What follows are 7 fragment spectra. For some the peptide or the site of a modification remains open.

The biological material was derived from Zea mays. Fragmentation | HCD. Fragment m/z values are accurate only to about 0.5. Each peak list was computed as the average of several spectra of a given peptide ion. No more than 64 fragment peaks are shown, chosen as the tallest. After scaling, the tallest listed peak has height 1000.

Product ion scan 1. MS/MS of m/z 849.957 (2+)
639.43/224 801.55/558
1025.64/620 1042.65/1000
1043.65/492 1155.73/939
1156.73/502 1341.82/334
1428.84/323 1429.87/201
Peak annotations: 801.55: y7; 1042.65: y9; 1155.73: y10; 1341.82: y11; 1428.84: y12; 1025.64: y9-17; 639.43: b7-18; 1043.65: y9 isotope; 1156.73: y10 isotope; 1429.87: y12 isotope
Suggested sequence: AAGASWIQLDEPTLVK - 0.90

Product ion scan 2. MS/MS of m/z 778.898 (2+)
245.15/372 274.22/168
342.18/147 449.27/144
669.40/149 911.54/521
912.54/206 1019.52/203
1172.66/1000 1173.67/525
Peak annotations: 911.54: y7; 1172.66: y10; 1019.52: b11-18; 912.54: y7 isotope; 1173.67: y10 isotope
Suggested sequence: AGQGAGFGPFFYLPK - 0.60; anything else - 0.40

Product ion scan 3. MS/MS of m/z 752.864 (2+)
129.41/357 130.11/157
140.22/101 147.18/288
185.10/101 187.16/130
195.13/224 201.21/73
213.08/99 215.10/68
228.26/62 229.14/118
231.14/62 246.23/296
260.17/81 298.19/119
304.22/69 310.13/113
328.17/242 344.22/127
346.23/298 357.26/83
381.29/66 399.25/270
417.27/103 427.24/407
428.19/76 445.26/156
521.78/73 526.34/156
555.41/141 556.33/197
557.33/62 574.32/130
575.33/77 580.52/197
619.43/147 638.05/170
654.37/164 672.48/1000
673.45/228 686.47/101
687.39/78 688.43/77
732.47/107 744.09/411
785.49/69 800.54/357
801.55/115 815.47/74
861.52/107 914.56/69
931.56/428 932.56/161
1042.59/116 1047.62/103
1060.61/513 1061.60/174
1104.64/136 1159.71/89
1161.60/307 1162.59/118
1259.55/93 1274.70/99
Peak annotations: 147.18: y1; 246.23: y2; 575.33: y5; 672.48: y6; 800.54: y7; 931.56: y8; 1060.61: y9; 1159.71: y10; 580.52: y10^2; 1274.70: y11; 638.05: y11^2; 231.14: b2; 346.23: b3; 445.26: b4; 574.32: b5; 1259.55: b11; 130.11: y1-17; 228.26: y2-18; 229.14: y2-17; 357.26: y3-18; 654.37: y6-18; 914.56: y8-17; 1042.59: y9-18; 521.78: y9-18^2; 213.08: b2-18; 328.17: b3-18; 427.24: b4-18; 556.33: b5-18; 815.47: b7-18; 417.27: a4; 744.09: precursor-18^2; 673.45: y6 isotope; 801.55: y7 isotope; 932.56: y8 isotope; 1061.60: y9 isotope
Suggested sequence: ETDVEMKPAEEVK - 0.99

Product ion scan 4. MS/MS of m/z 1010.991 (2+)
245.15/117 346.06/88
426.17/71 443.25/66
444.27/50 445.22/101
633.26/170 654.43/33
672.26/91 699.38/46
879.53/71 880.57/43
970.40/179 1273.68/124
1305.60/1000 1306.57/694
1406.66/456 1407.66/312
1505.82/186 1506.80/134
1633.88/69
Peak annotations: 633.26: y5; 879.53: y7; 1305.60: y11; 1406.66: y12; 1505.82: y13; 1633.88: y15; 445.22: b5; 699.38: b8-17; 880.57: y7 isotope; 1306.57: y11 isotope; 1407.66: y12 isotope; 1506.80: y13 isotope
Suggested sequence: AGVC(cam)GAVTPQSNFVTLDER - 0.90

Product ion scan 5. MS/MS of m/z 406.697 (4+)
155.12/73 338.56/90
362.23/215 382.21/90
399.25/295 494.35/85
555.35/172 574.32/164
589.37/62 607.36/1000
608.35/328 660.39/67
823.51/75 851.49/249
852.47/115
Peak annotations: 660.39: y6; 607.36: b5; 851.49: b7; 555.35: y5-18; 589.37: b5-18; 823.51: a7; 608.35: b5 isotope; 852.47: b7 isotope
Suggested sequence: AHHFNPFISPDGER - 0.90

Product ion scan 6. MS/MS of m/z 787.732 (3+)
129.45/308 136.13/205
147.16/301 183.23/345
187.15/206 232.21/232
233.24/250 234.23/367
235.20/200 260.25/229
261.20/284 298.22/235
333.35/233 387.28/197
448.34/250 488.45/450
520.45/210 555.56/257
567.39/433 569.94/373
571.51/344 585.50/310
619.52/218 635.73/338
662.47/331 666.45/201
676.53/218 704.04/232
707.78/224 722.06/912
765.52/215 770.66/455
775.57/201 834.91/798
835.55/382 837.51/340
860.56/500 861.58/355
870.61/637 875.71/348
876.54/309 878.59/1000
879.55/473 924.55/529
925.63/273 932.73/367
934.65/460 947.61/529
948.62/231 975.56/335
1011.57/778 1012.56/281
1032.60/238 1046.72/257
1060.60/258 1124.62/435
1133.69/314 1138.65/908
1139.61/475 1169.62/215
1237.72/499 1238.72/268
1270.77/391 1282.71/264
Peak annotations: 147.16: y1; 260.25: y2; 187.15: y3^2; 520.45: y4; 837.51: y7; 924.55: y8; 1011.57: y9; 1124.62: y10; 567.39: b5; 765.52: b7; 878.59: b8; 975.56: b9; 488.45: b9^2; 1138.65: b10; 569.94: b10^2; 1237.72: b11; 619.52: b11^2; 860.56: b8-18; 232.21: a2; 136.13: imm. Y; 861.58: b8-18 isotope; 879.55: b8 isotope; 925.63: y8 isotope; 1012.56: y9 isotope; 1139.61: b10 isotope; 1238.72: b11 isotope
Suggested sequence: C(cam)VAVHPTLPYVLSSSDDM(ox)LIK - 0.99

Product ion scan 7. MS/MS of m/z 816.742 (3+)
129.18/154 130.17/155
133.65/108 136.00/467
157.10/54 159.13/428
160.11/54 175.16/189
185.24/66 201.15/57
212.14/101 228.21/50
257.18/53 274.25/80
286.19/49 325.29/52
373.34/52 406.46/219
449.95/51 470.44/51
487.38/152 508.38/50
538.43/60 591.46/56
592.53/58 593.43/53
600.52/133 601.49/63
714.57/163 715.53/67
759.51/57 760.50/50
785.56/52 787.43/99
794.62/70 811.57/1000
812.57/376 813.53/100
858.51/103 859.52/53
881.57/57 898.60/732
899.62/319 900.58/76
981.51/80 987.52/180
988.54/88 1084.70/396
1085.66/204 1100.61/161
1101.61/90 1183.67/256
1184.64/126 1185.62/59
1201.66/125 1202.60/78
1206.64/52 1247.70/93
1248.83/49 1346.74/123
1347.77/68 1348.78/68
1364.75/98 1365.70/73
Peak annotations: 175.16: y1; 274.25: y2; 373.34: y3; 487.38: y4; 600.52: y5; 714.57: y6; 811.57: y7; 406.46: y7^2; 898.60: y8; 449.95: y8^2; 1084.70: y9; 1247.70: y10; 1348.78: y11; 787.43: b7; 858.51: b8; 987.52: b9; 1100.61: b10; 1201.66: b11; 1364.75: b12; 981.51: b17^2; 157.10: y1-18; 257.18: y2-17; 470.44: y4-17; 794.62: y7-17; 881.57: y8-17; 185.24: b2-18; 1183.67: b11-18; 592.53: b11-18^2; 1346.74: b12-18; 136.00: imm. Y; 159.13: imm. W; 715.53: y6 isotope; 812.57: y7 isotope; 859.52: b8 isotope; 899.62: y8 isotope; 988.54: b9 isotope; 1085.66: y9 isotope; 1101.61: b10 isotope; 1184.64: b11-18 isotope; 1202.60: b11 isotope; 1248.83: y10 isotope; 1347.77: b12-18 isotope; 1365.70: b12 isotope
Suggested sequence: AMYNLGHAELTYWSPNINVVR - 0.99